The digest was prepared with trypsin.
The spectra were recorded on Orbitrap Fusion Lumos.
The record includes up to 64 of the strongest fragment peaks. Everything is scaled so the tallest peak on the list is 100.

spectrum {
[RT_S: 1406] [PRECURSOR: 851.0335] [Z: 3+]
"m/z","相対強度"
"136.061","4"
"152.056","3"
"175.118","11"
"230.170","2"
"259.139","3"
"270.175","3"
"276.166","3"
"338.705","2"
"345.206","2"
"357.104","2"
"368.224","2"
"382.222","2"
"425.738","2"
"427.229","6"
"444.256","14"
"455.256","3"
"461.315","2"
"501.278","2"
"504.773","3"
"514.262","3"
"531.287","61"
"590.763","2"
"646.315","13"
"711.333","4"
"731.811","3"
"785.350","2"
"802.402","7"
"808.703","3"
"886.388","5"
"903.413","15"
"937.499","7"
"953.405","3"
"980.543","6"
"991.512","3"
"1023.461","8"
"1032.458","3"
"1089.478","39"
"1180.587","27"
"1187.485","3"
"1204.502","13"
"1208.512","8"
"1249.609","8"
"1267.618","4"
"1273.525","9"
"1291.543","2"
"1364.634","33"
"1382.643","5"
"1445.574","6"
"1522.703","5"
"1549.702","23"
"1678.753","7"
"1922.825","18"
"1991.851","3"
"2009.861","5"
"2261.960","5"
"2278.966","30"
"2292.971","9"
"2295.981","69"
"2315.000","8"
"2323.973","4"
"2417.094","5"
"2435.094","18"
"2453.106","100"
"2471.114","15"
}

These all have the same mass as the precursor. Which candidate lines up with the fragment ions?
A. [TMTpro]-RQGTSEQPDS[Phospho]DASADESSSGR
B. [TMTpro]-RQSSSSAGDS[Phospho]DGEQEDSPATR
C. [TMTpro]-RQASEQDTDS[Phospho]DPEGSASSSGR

Option B, [TMTpro]-RQSSSSAGDS[Phospho]DGEQEDSPATR. Ion types: b and y; matched: 2 for A, 17 for B and 2 for C.

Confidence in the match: confident
Explained peaks: 175.118 = y1; 259.139 = y2-NH3; 276.166 = y2; 338.705 = b3++; 382.222 = b4++; 425.738 = b5++; 427.229 = y4-NH3; 444.256 = y4; 461.315 = b1; 504.773 = b7++; 514.262 = y5-NH3; 531.287 = y5; 646.315 = y6; 711.333 = b12-H3PO4++; 731.811 = b11++; 886.388 = y8-NH3; 903.413 = y8; 937.499 = b6; 991.512 = b7-NH3; 1032.458 = y9; 1089.478 = y10; 1180.587 = b9; 1187.485 = y11-NH3; 1204.502 = y11; 1249.609 = b10-H3PO4; 1273.525 = y12-H3PO4; 1364.634 = b11-H3PO4; 1445.574 = b11-NH3; 1678.753 = b14-H3PO4; 1922.825 = b16-H3PO4; 2009.861 = b17-H3PO4